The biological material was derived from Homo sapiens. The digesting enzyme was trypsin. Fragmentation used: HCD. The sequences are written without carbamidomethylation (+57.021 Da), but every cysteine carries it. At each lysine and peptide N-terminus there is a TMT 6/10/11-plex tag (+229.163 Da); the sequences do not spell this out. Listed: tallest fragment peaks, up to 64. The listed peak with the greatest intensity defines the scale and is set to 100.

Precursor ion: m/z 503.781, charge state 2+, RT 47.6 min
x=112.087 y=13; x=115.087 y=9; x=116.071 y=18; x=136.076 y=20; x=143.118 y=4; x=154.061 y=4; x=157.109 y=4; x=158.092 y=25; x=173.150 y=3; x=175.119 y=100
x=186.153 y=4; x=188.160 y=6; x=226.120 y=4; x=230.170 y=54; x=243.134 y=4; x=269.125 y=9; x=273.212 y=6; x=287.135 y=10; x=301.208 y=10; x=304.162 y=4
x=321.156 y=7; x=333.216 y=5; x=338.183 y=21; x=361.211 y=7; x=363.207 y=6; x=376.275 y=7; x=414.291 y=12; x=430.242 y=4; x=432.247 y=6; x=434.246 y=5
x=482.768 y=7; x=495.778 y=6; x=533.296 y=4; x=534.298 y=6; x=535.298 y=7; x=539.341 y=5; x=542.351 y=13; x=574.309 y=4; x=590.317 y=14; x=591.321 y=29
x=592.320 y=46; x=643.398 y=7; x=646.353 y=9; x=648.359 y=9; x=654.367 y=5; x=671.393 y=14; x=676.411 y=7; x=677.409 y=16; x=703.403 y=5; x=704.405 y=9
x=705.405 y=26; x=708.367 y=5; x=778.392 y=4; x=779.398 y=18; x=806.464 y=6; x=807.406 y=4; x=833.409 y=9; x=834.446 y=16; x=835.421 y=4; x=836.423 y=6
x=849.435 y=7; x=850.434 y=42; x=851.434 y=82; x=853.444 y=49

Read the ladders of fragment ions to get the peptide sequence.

From precursor m/z 503.781 and charge 2+, the neutral mass comes to 1005.547 Da.

y series (read from the C-terminus; start 19.018, water plus a proton):
y1 175.119: +156.101 = R
y2 304.162: +129.043 = E
y? 646.353: +342.191 = a gap consistent with R + W
Step from the last y ion to MH+: 360.20 = M with the terminal +229.16

The b ladder begins at 1.007 (a proton) and is read from the N-terminus:
b1 361.211: +360.204 = M with the terminal +229.16
b2 432.247: +71.036 = A
b3 533.296: +101.049 = T
b4 590.317: +57.021 = G
b5 703.403: +113.086 = L/I
The whole peptide (MH+ - H2O) lies 285.14 above the last b ion, matching a gap consistent with E + R, or V + W

The spectrum matches MATGLER, whose calculated mass is 1005.548 Da. Telling L from I takes more than these masses.

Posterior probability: 0.99
Fragment ions: 175.119 y1, 230.170 tag ion, 158.092 y1-NH3, 590.317 b4, 112.087 R-NH3 immonium, 287.135 y2-NH3, 646.353 y6, 361.211 b1, 432.247 b2, 333.216 a1, 703.403 b5, 304.162 y2, 157.109 y1-H2O, 533.296 b3